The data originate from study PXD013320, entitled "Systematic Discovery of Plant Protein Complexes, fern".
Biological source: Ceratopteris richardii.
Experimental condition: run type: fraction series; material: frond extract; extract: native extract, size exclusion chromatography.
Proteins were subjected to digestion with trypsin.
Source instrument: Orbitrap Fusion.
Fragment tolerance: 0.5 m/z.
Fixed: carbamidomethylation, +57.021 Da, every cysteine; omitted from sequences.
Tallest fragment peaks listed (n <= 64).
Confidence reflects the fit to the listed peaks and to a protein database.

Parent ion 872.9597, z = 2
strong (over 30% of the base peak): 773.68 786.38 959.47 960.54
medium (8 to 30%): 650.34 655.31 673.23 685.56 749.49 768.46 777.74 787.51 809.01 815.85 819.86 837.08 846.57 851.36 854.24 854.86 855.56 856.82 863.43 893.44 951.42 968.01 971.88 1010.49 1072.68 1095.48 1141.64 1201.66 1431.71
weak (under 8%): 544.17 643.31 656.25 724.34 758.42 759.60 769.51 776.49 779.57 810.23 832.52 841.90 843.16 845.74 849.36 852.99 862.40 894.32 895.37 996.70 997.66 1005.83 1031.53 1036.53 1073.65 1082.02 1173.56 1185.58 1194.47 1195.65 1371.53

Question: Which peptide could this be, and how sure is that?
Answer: ALETEEIPLVVNDFR
Estimated probability: 99%

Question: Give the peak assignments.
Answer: y8 = 959.47, b7 = 786.38, y8 isotope = 960.54, b7-H2O = 768.46, b7 isotope = 787.51, b10 = 1095.48, b6 = 673.23, y9 = 1072.68, y5 = 650.34, y10 = 1201.66, y12 = 1431.71, y6 = 749.49, b6-H2O = 655.31, b9 = 996.70, y7 = 862.40, b5 = 544.17, y9 isotope = 1073.65, b7-H2O isotope = 769.51, a7 = 758.42, b9 isotope = 997.66, b11 = 1194.47

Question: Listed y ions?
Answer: y5, y6, y7, y8, y9, y10 and y12.